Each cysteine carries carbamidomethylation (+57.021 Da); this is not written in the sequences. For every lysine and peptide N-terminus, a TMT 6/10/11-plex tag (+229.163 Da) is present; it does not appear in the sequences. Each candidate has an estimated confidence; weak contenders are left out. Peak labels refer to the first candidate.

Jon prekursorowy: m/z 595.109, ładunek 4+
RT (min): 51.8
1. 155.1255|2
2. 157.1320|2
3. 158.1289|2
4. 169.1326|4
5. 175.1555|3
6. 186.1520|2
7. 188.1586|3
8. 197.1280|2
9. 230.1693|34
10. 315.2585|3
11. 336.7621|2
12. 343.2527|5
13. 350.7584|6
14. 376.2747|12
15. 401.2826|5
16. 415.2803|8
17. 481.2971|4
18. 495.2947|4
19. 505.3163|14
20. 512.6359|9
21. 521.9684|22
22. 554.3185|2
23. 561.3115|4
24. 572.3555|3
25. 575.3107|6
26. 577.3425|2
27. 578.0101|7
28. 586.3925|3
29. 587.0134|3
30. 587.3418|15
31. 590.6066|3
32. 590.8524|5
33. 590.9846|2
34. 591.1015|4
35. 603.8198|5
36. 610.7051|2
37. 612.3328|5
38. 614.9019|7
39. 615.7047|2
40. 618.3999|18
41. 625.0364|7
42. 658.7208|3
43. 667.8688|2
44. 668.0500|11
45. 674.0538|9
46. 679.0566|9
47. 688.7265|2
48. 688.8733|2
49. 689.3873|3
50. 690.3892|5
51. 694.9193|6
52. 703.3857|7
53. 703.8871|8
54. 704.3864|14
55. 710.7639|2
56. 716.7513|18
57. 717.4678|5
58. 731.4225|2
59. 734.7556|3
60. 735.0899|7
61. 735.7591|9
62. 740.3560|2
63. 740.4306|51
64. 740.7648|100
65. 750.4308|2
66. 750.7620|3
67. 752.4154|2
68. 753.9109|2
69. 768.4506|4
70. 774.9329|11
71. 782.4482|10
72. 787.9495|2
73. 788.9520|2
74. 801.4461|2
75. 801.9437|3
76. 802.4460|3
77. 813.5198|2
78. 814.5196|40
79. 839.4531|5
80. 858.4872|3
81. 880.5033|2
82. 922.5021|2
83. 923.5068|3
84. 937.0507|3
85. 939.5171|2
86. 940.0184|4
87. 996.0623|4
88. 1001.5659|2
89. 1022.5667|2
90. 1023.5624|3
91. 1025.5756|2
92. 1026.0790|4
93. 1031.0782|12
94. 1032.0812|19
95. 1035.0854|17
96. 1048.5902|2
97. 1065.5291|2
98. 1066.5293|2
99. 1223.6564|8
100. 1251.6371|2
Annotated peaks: 376.2747 is y1 +K; 505.3163 is y2 +E; 618.3999 is y3 +L; 717.4678 is y4 +V; 814.5196 is y5 +P; 586.3925 is y6²⁺ +K; 614.9019 is y7²⁺ +G; 694.9193 is y8²⁺ +C; 774.9329 is y9²⁺ +C; 839.4531 is y10²⁺ +E; 679.0566 is y11³⁺ +K; 343.2527 is b1 +L; 350.7584 is b2²⁺ +K; 415.2803 is b3²⁺ +E; 495.2947 is b4²⁺ +C; 575.3107 is b5²⁺ +C; 603.8198 is b6²⁺ +G; 782.4482 is b7²⁺ +K; 521.9684 is b7³⁺; 554.3185 is b8³⁺ +P; 880.5033 is b9²⁺ +V; 587.3418 is b9³⁺; 937.0507 is b10²⁺ +L; 625.0364 is b10³⁺; 1001.5659 is b11²⁺ +E; 668.0500 is b11³⁺; 315.2585 is a1; 590.6066 is prec-H2O⁴⁺; 590.8524 is prec-NH3⁴⁺; 230.1693 is tag ion; 591.1015 is prec-NH3⁴⁺ 13C
Top hit: LKECCGKPVLEK
Match probability: 0.99
Intensity explained: 40% | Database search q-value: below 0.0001 | Measured neutral mass: 2376.407 Da

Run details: Sample: Felis catus. The sample: material: kidney cortex. Digestion protease: trypsin. The measurements were made on Orbitrap Fusion Lumos.